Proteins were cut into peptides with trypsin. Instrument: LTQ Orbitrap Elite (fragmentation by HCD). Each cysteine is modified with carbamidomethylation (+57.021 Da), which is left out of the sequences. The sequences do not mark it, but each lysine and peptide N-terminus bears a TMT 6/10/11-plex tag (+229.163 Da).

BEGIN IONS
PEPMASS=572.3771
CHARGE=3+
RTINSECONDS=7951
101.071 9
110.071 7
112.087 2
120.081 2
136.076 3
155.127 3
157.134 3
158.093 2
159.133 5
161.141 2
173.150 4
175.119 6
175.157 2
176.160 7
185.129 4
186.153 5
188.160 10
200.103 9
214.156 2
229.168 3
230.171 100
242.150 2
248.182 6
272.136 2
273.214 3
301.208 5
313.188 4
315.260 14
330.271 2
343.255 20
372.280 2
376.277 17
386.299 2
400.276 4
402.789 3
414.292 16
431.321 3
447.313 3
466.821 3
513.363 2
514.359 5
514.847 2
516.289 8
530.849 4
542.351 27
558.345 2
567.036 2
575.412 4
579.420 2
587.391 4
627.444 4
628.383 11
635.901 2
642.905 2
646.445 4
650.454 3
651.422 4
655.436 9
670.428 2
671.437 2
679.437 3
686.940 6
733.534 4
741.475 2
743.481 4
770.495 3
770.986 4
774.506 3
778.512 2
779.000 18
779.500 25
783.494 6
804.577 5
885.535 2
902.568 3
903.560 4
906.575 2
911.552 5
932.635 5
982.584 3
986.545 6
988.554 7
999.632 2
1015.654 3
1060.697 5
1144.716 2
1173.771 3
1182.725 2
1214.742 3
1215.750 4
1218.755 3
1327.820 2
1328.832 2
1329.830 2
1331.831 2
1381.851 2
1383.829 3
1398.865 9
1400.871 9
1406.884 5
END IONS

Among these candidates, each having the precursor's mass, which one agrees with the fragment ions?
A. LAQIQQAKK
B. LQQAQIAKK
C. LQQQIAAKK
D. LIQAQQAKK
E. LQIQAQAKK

Answer: A

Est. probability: 99%
Assigned peaks:
ion	m/z
immonium Q	101.071
whole tag	230.171
int AQI	313.188
a1	315.260
b1	343.255
y1	376.277
a2	386.299
y3^2	402.789
b2	414.292
y4^2	466.821
a3	514.359
y5^2	530.849
b3	542.351
y6^2	587.391
a4	627.444
y7-NH3^2	642.905
y7^2	651.422
b4	655.436
b8^2	670.428
y8^2	686.940
y2	733.534
b5	783.494
y3	804.577
b6	911.552
y4	932.635
b7	982.584
y5	1060.697
y6	1173.771